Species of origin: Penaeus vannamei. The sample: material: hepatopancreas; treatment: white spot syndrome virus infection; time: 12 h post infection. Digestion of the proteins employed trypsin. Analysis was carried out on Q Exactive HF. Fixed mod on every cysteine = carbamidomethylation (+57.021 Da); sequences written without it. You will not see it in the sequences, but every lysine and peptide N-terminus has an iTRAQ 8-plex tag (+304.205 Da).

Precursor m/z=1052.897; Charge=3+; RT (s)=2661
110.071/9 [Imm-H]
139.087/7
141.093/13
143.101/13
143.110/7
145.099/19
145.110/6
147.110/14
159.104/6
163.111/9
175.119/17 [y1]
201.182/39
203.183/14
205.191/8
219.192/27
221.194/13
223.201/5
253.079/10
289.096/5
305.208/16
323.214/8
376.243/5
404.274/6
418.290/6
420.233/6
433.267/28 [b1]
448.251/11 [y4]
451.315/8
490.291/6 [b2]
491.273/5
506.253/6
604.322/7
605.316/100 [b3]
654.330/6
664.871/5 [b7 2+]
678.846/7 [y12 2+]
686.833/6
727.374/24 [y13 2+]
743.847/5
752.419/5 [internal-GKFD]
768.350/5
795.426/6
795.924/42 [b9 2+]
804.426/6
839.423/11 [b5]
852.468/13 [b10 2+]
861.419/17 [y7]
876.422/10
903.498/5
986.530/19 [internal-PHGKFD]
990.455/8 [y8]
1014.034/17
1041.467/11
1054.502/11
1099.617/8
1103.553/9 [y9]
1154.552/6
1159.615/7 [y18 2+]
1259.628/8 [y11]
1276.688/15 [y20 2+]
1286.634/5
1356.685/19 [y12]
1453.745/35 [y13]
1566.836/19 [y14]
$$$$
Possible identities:
#1 QGDPHGKFDLPPGVLEHFETATR (confidence 99%)
Monoisotopic mass: 3155.6614 Da | Explained intensity: 52% | Cleavages seen: 14 of 22 | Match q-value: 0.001 | Precursor neutral mass: 3155.669 Da | Stretches of unproven order: P4-H5, G6-K7, F8-D9, G13-V14, H17-E19, T20-T22